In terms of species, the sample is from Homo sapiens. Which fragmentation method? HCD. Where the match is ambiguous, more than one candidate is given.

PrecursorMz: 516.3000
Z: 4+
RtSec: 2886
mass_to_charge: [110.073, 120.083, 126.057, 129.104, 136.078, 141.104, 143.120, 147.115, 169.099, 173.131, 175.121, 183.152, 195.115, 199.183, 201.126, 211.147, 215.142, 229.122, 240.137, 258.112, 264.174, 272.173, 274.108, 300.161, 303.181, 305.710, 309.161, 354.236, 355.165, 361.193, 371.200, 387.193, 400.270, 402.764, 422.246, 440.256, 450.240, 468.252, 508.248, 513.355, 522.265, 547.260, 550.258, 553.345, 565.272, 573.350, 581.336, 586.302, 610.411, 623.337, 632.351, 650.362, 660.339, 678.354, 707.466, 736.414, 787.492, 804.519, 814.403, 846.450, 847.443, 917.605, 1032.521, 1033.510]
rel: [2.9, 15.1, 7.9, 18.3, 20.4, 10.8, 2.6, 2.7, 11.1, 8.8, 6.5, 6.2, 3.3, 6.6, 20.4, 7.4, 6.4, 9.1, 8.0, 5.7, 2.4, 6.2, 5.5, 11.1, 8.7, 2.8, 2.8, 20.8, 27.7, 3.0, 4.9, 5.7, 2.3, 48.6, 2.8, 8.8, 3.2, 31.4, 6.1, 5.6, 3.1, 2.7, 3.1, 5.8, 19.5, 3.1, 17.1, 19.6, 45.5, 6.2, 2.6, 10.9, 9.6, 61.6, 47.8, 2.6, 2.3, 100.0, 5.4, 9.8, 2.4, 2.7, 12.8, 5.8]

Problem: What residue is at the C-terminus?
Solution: Arginine, i.e. R.

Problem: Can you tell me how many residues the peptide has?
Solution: 19 residues long.

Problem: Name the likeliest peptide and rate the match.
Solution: KYTDGLPAADLIPPPLKPR
Posterior probability: 0.99

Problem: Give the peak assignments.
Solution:
- y1, 175.121
- y2, 272.173
- y3, 400.270
- y4, 513.355
- y5, 610.411
- y5++, 305.710
- y6, 707.466
- y6++, 354.236
- y7, 804.519
- y7++, 402.764
- y8, 917.605
- b4, 508.248
- b5, 565.272
- b6, 678.354
- b8, 846.450
- b10, 1032.521
- y7-NH3, 787.492
- b5-H2O, 547.260
- b6-H2O, 660.339
- b9-H2O++, 450.240
- a2, 264.174
- a6, 650.362
- internal PA-CO, 141.104
- internal PA, 169.099
- internal LP-CO, 183.152
- internal PP, 195.115
- internal DL-CO, 201.126
- internal LP, 211.147
- internal DL, 229.122
- internal PAA, 240.137
- internal AAD, 258.112
- internal TDG, 274.108
- internal ADL, 300.161
- internal PAAD, 355.165
- internal AADL, 371.200
- internal TDGL, 387.193
- internal PAADL, 468.252
- internal PAADLI, 581.336
- imm Y, 136.078

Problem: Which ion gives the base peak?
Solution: You are looking at y7 at m/z 804.519, which corresponds to the last 7 residues (PPPLKPR), charge 1+.

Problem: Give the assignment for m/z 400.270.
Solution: What appears at m/z 400.270 is y3, namely the last 3 residues (KPR), charge 1+.

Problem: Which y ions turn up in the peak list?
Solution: y1, y2, y3, y4, y5, y6, y7 and y8.